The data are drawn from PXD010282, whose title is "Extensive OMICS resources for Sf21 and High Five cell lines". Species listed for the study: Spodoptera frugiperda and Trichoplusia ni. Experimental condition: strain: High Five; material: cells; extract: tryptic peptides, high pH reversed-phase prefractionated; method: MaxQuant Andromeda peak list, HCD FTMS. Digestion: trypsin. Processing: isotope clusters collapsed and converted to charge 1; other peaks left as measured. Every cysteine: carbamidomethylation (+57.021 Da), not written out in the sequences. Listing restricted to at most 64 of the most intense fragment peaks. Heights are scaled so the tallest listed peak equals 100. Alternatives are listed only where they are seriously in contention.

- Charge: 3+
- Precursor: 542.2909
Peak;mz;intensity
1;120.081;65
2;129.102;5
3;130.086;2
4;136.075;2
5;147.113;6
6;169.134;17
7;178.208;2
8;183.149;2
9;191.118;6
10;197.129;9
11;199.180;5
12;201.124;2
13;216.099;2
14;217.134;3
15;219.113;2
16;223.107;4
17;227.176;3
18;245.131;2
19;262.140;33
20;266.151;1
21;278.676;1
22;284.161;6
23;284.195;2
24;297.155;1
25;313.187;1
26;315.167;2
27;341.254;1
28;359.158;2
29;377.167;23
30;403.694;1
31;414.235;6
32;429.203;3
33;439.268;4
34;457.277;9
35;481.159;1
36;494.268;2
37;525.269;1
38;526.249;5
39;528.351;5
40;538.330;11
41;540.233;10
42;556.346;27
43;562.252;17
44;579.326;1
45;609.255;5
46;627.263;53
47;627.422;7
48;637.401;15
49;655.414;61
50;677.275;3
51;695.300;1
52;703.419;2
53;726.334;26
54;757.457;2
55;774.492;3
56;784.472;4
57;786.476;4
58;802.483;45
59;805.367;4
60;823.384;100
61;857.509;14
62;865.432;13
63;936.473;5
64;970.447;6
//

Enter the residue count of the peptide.
Residues: 14.

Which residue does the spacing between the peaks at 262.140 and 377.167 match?
gap=115.027; residue=asparagine (N) with deamidation; residue mass=115.027

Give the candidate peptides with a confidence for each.
KLNTVVFPVSYN[+0.9840]DK
How sure: 99%

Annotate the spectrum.
F immonium = 120.081, y1-H2O = 129.102, y1-NH3 = 130.086, Y immonium = 136.075, y1 = 147.113, PV-CO internal = 169.134, PV internal = 197.129, TV internal = 201.124, NT internal = 216.099, y2 = 262.140, PVS-H2O internal = 266.151, b5^2 = 278.676, PVS internal = 284.161, NTV-H2O internal = 297.155, NTV internal = 315.167, y3-H2O = 359.158, y3 = 377.167, NTVV internal = 414.235, b4-H2O = 439.268, b4 = 457.277, SYN[+0.9840]D internal = 481.159, a5 = 528.351, b5-H2O = 538.330, y4 = 540.233, b5 = 556.346, PVSYN[+0.9840] internal = 562.252, y5-H2O = 609.255, y5 = 627.263, a6 = 627.422, b6-H2O = 637.401, b6 = 655.414, PVSYN[+0.9840]D internal = 677.275, y6 = 726.334, a7 = 774.492, b7-H2O = 784.472, b7 = 802.483, y7-H2O = 805.367, y7 = 823.384, y8 = 970.447

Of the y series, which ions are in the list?
y1, y2, y3, y4, y5, y6, y7 and y8.

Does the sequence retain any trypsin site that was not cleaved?
1 skipped, after K1.

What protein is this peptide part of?
N-terminal methionine N(alpha)-acetyltransferase NatE (LOC118267998, A0A2H1WZ80, Spodoptera frugiperda), residues 21 to 34; the same sequence is also encoded elsewhere (other genes: 1).

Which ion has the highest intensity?
The m/z 823.384 peak is y7, meaning the last 7 residues (PVSYNDK), charge 1+.